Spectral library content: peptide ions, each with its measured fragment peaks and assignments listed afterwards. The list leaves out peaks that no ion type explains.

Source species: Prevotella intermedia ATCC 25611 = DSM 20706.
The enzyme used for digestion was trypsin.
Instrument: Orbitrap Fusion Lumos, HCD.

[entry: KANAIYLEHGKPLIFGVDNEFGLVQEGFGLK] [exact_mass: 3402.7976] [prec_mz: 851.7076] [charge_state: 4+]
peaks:
mass = 120.081 height = 42 label = imm. F,
mass = 129.102 height = 23 label = y(1)-18,
mass = 147.113 height = 9 label = y(1),
mass = 205.097 height = 6 label = internal FG,
mass = 211.144 height = 8 label = internal PL,
mass = 230.077 height = 7 label = internal DN,
mass = 317.219 height = 14 label = y(3),
mass = 318.182 height = 7 label = internal IFG,
mass = 359.120 height = 8 label = internal DNE,
mass = 419.193 height = 6 label = internal FGVD,
mass = 464.288 height = 10 label = y(4),
mass = 498.304 height = 14 label = b(5),
mass = 521.309 height = 33 label = y(5),
mass = 613.338 height = 11 label = b(11)^2,
mass = 632.343 height = 6 label = y(6)-18,
mass = 650.352 height = 33 label = y(6),
mass = 656.363 height = 18 label = b(18)^3,
mass = 661.367 height = 10 label = b(6),
mass = 694.378 height = 9 label = b(19)^3,
mass = 718.406 height = 9 label = b(13)^2,
mass = 737.392 height = 25 label = b(20)^3,
mass = 760.404 height = 9 label = y(7)-18,
mass = 761.385 height = 30 label = y(7)-17,
mass = 774.453 height = 8 label = b(7),
mass = 774.950 height = 20 label = b(14)^2,
mass = 778.410 height = 62 label = y(7),
mass = 848.484 height = 9 label = b(15)^2,
mass = 876.995 height = 14 label = b(16)^2,
mass = 877.481 height = 96 label = y(8),
mass = 903.495 height = 16 label = b(8),
mass = 926.526 height = 14 label = b(17)^2,
mass = 984.042 height = 21 label = b(18)^2,
mass = 990.562 height = 21 label = y(9),
mass = 1040.554 height = 11 label = b(9),
mass = 1047.584 height = 100 label = y(10),
mass = 1097.079 height = 7 label = b(20)-17^2,
mass = 1097.574 height = 15 label = b(10),
mass = 1105.584 height = 24 label = b(20)^2,
mass = 1194.651 height = 51 label = y(11),
mass = 1199.119 height = 11 label = b(22)-17^2,
mass = 1207.630 height = 19 label = b(22)^2,
mass = 1225.668 height = 6 label = b(11),
mass = 1226.677 height = 7 label = b(11) isotope,
mass = 1323.698 height = 7 label = y(12)
Conf.: 0.99

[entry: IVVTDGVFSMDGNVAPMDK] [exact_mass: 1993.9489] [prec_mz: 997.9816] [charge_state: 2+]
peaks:
mass = 129.102 height = 6 label = y(1)-18,
mass = 147.113 height = 6 label = y(1),
mass = 173.128 height = 5 label = internal VT-28,
mass = 185.165 height = 54 label = a(2),
mass = 201.123 height = 11 label = internal VT,
mass = 213.160 height = 77 label = b(2),
mass = 217.082 height = 4 label = internal TD,
mass = 244.129 height = 4 label = y(2)-18,
mass = 262.140 height = 28 label = y(2),
mass = 272.124 height = 10 label = internal DGV,
mass = 274.104 height = 14 label = internal TDG,
mass = 298.140 height = 6 label = internal VTD-18,
mass = 312.228 height = 12 label = b(3),
mass = 316.151 height = 6 label = internal VTD,
mass = 344.128 height = 13 label = internal PMD,
mass = 373.172 height = 21 label = internal VTDG,
mass = 393.180 height = 8 label = y(3),
mass = 490.233 height = 100 label = y(4),
mass = 543.260 height = 5 label = y(5)-18,
mass = 561.270 height = 39 label = y(5),
mass = 567.314 height = 5 label = b(6)-18,
mass = 585.324 height = 10 label = b(6),
mass = 660.337 height = 5 label = y(6),
mass = 831.401 height = 9 label = y(8),
mass = 946.428 height = 8 label = y(9),
mass = 1077.462 height = 5 label = y(10),
mass = 1164.500 height = 7 label = y(11),
mass = 1311.565 height = 9 label = y(12)
Conf.: 0.99